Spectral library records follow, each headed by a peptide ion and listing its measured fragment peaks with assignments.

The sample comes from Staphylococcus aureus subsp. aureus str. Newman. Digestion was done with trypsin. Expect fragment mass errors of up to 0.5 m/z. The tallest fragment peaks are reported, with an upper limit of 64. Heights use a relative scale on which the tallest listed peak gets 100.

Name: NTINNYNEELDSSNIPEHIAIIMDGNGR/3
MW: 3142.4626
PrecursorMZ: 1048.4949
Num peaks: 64
477.37 8
533.40 7
649.36 7 y6
650.42 12
703.14 7
712.05 54 y13^2+
762.48 9 y7
768.93 10
774.33 7
804.55 8
825.70 7 y15^2+
843.54 11
869.08 7 y16^2+
871.91 9
891.81 8
904.61 22
905.56 13
912.82 34 y17^2+
946.51 19 y9
969.92 11 y18^2+
970.69 18
977.00 23 y26^3+
1004.62 13
1005.67 13
1013.46 16
1026.89 36 y19^2+
1030.67 29
1031.64 15
1036.93 12
1082.14 9 y20-H2O^2+
1091.29 32 y20^2+
1100.10 9
1102.60 10
1109.53 10
1112.69 9
1118.67 11
1155.84 11 y21^2+
1182.96 11
1191.45 12 b21^2+
1192.35 10
1194.95 11
1203.91 11
1212.92 50 y22^2+
1215.58 10
1244.12 9
1269.92 10
1283.87 9
1285.76 7
1294.37 40 y23^2+
1306.55 12
1342.82 14
1351.76 35
1371.35 8 b24^2+
1399.89 22 b25^2+
1408.49 100 y25^2+
1409.24 13
1414.21 8
1422.88 14 y13
1434.79 8
1456.61 16 b26^2+
1465.40 26
1520.79 10
1704.95 7 b15-NH3
1721.77 13 b15
Probability: 99%